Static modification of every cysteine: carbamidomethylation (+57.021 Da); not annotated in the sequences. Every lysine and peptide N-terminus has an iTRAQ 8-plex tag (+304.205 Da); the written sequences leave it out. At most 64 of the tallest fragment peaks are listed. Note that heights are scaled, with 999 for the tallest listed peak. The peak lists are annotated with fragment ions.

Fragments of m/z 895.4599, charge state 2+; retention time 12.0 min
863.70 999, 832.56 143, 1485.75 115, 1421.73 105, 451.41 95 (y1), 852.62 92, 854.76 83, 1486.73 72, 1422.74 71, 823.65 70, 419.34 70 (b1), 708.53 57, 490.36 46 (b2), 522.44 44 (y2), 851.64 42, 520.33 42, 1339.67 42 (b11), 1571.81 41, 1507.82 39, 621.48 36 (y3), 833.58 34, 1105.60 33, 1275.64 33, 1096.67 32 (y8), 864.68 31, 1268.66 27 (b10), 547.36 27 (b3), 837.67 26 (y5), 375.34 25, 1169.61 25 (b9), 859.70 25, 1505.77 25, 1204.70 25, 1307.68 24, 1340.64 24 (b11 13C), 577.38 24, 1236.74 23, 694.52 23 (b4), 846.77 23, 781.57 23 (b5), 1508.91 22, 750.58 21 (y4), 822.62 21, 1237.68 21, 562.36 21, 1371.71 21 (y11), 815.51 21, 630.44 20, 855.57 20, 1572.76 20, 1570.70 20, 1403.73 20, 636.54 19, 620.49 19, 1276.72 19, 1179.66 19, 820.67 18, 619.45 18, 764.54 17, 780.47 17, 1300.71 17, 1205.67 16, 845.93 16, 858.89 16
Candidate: NAGM(+15.99)SDGSEVAK
Confidence: probable
Modifications: oxidation on M4; Molecular formula: C59[13C]14H124N20[15N]2O27S; Error: -4.7 ppm; Bonds covered: 10 of 11; Neutral mass: 1788.905 Da; Specificity: one end was not made by the enzyme

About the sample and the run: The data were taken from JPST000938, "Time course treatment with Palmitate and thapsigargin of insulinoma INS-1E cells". The sample was prepared from Rattus rattus. The sample: material: INS-1E insulinoma cells; strain: INS-1E. Proteins were proteolysed with trypsin. Which instrument and fragmentation? LTQ Orbitrap Velos and CID. The fragment scans are low resolution (about ±0.5 m/z).